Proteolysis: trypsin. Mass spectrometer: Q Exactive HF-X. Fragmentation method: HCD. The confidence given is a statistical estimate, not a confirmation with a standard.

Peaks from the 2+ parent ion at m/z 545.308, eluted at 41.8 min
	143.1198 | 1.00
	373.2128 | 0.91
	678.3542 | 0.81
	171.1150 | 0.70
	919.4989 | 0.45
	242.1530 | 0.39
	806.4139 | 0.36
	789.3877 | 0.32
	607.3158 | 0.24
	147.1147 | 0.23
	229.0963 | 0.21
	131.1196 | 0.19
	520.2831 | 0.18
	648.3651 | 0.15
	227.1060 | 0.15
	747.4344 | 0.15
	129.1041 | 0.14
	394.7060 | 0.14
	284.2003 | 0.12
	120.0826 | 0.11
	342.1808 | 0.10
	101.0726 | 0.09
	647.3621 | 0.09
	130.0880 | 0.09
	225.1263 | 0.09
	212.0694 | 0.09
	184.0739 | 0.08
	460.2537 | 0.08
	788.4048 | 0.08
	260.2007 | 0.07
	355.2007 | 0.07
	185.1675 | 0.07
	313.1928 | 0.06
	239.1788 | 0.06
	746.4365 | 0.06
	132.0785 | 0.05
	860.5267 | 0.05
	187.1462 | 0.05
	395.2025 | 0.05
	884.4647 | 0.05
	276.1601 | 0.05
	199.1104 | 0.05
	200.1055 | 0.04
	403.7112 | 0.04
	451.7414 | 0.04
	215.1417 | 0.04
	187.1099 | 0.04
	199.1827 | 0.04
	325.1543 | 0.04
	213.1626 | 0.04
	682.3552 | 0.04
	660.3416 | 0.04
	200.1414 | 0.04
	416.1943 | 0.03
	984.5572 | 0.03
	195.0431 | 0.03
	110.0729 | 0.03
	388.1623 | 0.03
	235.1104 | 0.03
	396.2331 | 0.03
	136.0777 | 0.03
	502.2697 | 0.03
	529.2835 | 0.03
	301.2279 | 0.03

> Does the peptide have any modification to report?
No, there is none to report.

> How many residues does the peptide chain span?
Peptide length = 10 residues.

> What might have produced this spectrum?
AVLQASFPEK
Estimated confidence: near certain
Other possibilities: n/a

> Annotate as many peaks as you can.
147.1147 y1, 276.1601 y2, 373.2128 y3, 520.2831 y4, 607.3158 y5, 678.3542 y6, 806.4139 y7, 403.7112 y7++, 919.4989 y8, 460.2537 y8++, 171.1150 b2, 284.2003 b3, 129.1041 y1-H2O, 130.0880 y1-NH3, 355.2007 y3-H2O, 502.2697 y4-H2O, 660.3416 y6-H2O, 788.4048 y7-H2O, 789.3877 y7-NH3, 394.7060 y7-H2O++, 451.7414 y8-NH3++, 143.1198 a2, 185.1675 internal VL-CO, 199.1104 internal PE-CO, 200.1055 internal QA, 213.1626 internal VL, 227.1060 internal PE, 235.1104 internal SF, 242.1530 internal LQ, 313.1928 internal LQA, 101.0726 immonium Q, 120.0826 immonium F

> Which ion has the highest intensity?
For m/z 143.1198, the assignment is a2: the first 2 residues (AV), charge 1+, minus CO.

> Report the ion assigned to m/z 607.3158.
m/z 607.3158 is y5: the last 5 residues (SFPEK), charge 1+.